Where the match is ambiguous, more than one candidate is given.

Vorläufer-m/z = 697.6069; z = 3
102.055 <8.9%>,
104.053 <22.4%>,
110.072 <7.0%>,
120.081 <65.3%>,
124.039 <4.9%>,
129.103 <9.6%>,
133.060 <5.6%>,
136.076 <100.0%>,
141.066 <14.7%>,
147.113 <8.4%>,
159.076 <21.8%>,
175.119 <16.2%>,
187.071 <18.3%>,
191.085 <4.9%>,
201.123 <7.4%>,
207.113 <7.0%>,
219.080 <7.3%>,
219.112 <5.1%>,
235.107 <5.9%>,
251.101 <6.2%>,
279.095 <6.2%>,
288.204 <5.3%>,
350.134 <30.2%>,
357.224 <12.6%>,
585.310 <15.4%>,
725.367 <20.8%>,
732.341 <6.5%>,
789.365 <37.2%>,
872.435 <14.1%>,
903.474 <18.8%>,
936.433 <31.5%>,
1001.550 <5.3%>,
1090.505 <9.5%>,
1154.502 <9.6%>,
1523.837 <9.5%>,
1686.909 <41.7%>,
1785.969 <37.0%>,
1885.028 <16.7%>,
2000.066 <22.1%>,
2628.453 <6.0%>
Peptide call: GEYADYMSM(+15.99)FGM(+15.99)NNC(+57.02)IR (low, 45%) / GEYADYM(+15.99)SMFGM(+15.99)NNC(+57.02)IR (very low, 30%) / GEYADYM(+15.99)SM(+15.99)FGMNNC(+57.02)IR (very low, 15%)
The doubt is over which residue is modified.
What each peak is (first sequence):
102.055 <8.9%> Imm-E,
104.053 <22.4%> Imm-M,
110.072 <7.0%> unknown,
120.081 <65.3%> Imm-F,
124.039 <4.9%> unknown,
129.103 <9.6%> unknown,
133.060 <5.6%> unknown,
136.076 <100.0%> Imm-Y,
141.066 <14.7%> unknown,
147.113 <8.4%> unknown,
159.076 <21.8%> a2,
175.119 <16.2%> y1,
187.071 <18.3%> b2,
191.085 <4.9%> unknown,
201.123 <7.4%> unknown,
207.113 <7.0%> unknown,
219.080 <7.3%> unknown,
219.112 <5.1%> unknown,
235.107 <5.9%> unknown,
251.101 <6.2%> unknown,
279.095 <6.2%> unknown,
288.204 <5.3%> y2,
350.134 <30.2%> b3,
357.224 <12.6%> unknown,
585.310 <15.4%> unknown,
725.367 <20.8%> unknown,
732.341 <6.5%> unknown,
789.365 <37.2%> unknown,
872.435 <14.1%> unknown,
903.474 <18.8%> unknown,
936.433 <31.5%> unknown,
1001.550 <5.3%> unknown,
1090.505 <9.5%> unknown,
1154.502 <9.6%> unknown,
1523.837 <9.5%> unknown,
1686.909 <41.7%> unknown,
1785.969 <37.0%> unknown,
1885.028 <16.7%> unknown,
2000.066 <22.1%> unknown,
2628.453 <6.0%> unknown

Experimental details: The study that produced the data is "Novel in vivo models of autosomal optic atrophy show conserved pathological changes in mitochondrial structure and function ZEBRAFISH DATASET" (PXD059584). Derived from Danio rerio. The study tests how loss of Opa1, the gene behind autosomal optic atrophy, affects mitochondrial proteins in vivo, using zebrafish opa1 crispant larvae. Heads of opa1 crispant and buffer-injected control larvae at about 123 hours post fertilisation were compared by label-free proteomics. Sample conditions: material: larval heads. Peptides were generated by digestion with trypsin. Recorded on Q Exactive. The software merged each recognised isotope cluster into one peak at charge 1.